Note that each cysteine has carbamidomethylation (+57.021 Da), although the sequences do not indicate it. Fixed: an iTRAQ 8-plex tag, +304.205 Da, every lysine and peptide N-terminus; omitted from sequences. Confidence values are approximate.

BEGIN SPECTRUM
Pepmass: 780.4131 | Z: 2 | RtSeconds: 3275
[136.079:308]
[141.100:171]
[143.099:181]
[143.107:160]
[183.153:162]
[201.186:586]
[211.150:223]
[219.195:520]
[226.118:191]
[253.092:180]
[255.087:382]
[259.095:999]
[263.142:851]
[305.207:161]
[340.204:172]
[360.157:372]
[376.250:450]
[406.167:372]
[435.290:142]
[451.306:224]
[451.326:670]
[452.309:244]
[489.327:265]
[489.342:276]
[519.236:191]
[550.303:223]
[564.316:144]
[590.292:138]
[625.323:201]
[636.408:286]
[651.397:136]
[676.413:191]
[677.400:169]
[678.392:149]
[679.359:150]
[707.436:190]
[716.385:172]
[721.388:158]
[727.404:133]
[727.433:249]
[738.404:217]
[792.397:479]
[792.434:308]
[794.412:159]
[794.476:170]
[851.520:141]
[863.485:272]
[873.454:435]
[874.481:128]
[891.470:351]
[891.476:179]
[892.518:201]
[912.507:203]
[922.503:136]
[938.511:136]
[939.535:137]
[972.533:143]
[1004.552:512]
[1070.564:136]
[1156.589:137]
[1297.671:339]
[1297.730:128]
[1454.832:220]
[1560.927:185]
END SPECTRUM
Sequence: AIFASGSPFDPF
ID confidence: 99%
Mods: only the fixed ones; Molecular formula: C68[13C]7H106N15[15N]O20; Backbone bonds with an ion: 7 of 11; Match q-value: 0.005; Protein: Malic enzyme (Ahy_A05g023259, A0A445D2W2); Species: Arachis hypogaea; Measured neutral mass: 1558.812 Da; Specificity: one end was not made by the enzyme
Matched peaks: 263.142 (y2) | 360.157 (y3-H2O) | 376.250 (b1) | 489.327 (b2) | 636.408 (b3) | 707.436 (b4) | 794.476 (b5) | 938.511 (b7) | 1297.671 (b10)

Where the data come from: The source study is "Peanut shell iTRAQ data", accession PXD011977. Derived from Arachis hypogaea. Sample details: run type: fraction series; material: shell; extract: high-pH reversed-phase peptide fraction; itraq channels: mixed treatment conditions. The proteins were cleaved with trypsin. For these measurements the instrument was TripleTOF 5600.